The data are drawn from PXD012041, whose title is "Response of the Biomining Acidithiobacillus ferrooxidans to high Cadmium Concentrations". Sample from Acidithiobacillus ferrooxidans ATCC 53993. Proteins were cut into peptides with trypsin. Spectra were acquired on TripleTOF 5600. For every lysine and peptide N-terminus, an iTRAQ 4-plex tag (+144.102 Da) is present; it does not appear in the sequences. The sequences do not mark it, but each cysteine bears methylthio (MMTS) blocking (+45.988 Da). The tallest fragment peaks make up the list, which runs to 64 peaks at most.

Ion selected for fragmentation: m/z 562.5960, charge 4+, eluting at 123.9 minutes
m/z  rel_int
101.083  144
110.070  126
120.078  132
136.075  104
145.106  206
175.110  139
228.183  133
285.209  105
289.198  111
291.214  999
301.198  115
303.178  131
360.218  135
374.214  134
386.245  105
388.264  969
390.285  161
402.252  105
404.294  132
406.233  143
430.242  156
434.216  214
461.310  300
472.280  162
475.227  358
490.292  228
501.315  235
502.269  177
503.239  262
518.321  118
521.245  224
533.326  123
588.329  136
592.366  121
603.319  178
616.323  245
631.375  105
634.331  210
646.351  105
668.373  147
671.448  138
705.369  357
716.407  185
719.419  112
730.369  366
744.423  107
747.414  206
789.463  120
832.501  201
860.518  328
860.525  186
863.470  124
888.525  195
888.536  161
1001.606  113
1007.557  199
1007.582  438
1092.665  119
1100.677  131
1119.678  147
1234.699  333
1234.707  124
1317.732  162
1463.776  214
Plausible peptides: {"GSADKLFINTAGIGIIPK": "90%"}
Modified residues: only the fixed ones
Monoisotopic mass: 2246.3364 Da
Error: +8.2 ppm
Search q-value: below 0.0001
Protein's organism: Acidithiobacillus ferrooxidans
Precursor neutral mass: 2246.355 Da
Annotation: 291.214: y1, 388.264: y2, 1007.582: b7, 475.227: b4, 860.518: b6, 501.315: internal DKL, 747.414: b5, 1317.732: b10-H2O, 668.373: b10(2+), 671.448: y5, 374.214: b5(2+), 120.078: imm. F, 1234.707: b9